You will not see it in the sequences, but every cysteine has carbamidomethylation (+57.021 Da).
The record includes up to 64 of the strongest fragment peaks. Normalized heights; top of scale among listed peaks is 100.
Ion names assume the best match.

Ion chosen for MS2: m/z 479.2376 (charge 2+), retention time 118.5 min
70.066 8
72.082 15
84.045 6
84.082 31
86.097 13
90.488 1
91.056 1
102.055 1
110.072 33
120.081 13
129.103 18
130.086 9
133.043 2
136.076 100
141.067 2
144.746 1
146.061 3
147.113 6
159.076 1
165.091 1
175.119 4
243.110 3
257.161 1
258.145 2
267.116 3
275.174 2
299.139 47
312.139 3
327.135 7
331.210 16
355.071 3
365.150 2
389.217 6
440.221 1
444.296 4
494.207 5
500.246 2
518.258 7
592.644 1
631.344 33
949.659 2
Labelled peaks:
147.113,y1+ +K
275.174,y2+ +Q
389.217,y3+ +N
518.258,y4+ +E
631.344,y5+ +L
327.135,b2+ +YY
440.221,b3+ +L
129.103,y1-H2O+
130.086,y1-NH3+
257.161,y2-H2O+
258.145,y2-NH3+
500.246,y4-H2O+
299.139,a2+
243.110,internal NQ
84.045,immonium E-H2O
84.082,immonium K-NH3
86.097,immonium L/I
102.055,immonium E
136.076,immonium Y
Matches: {"YYLENQK": "99%"}
Monoisotopic mass: 956.4603 Da
Explained intensity: 70%
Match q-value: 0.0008
Observed mass: 956.461 Da
Order taken from the database: none

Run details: Sample details: organism: Helicobacter pylori. Proteolysis: trypsin.